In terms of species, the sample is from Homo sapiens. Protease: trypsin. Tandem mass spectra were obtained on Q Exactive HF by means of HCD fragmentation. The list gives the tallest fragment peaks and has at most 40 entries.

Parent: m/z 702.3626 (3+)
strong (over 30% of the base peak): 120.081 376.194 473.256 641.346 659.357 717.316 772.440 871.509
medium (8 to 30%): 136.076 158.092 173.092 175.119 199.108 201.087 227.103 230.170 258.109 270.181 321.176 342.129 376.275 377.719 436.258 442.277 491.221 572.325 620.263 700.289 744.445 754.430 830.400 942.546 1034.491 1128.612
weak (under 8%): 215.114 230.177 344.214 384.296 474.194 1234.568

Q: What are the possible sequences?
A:
- [TMT6plex]-NEVSLVAEGFLPEDGSGR (prob. 99%)

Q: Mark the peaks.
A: 772.440 b5, 717.316 y7, 659.357 b4, 376.194 y4, 120.081 immonium F, 871.509 b6, 641.346 b4-H2O, 473.256 b2, 572.325 b3, 230.170 tag ion, 754.430 b5-H2O, 491.221 y5, 175.119 y1, 201.087 internal AE, 942.546 b7, 830.400 y8, 1034.491 y10, 199.108 internal PE-CO, 744.445 a5, 620.263 y6, 258.109 internal AEG, 227.103 internal PE, 1128.612 b9, 342.129 internal PED, 158.092 y1-NH3, 173.092 internal AE-CO, 700.289 y7-NH3, 1234.568 y12, 474.194 y5-NH3, 344.214 b1, 215.114 y2-NH3

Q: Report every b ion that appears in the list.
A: b1, b2, b3, b4, b5, b6, b7 and b9.